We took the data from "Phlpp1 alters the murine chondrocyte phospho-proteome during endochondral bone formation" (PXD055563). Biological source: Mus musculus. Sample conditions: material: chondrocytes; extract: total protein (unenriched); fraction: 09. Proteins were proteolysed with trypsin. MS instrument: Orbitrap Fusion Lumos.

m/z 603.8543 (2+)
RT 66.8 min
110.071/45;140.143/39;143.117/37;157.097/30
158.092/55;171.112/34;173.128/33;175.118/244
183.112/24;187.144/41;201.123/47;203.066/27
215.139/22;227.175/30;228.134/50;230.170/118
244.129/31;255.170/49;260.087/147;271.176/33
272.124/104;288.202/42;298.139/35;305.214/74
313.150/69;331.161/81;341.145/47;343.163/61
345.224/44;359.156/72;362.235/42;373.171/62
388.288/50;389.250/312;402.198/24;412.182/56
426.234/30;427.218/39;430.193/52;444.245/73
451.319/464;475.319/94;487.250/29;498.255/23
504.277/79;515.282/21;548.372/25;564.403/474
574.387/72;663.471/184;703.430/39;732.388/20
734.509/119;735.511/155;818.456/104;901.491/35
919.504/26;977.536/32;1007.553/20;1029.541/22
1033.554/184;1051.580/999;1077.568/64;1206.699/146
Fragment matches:
m/z 175.118: y1+
m/z 288.202: y2+
m/z 389.250: y3+
m/z 504.277: y4+
m/z 732.388: y6+
m/z 362.235: b1+
m/z 475.319: b2+
m/z 574.387: b3+
m/z 703.430: b4+
m/z 818.456: b5+
m/z 919.504: b6+
m/z 158.092: y1-NH3+
m/z 271.176: y2-NH3+
m/z 487.250: y4-NH3+
m/z 244.129: y4-NH3++
m/z 901.491: b6-H2O+
m/z 1206.699: p+
m/z 305.214: tag ion
Candidate: (tmtpro)-GLVEDTLR
Match probability: 0.99
Modified residues: a TMTpro tag on the N-terminus
Formula: C46[13C]7H92N12[15N]2O17
Monoisotopic mass: 1205.6940 Da
Mass error: +0.0 ppm
Explained intensity: 25%
Bond coverage: 7 of 7
Source protein: Plectin (Plec, Q9QXS1)
Position in protein: 2056-2063
Taxon: Mus musculus
Neutral mass: 1205.694 Da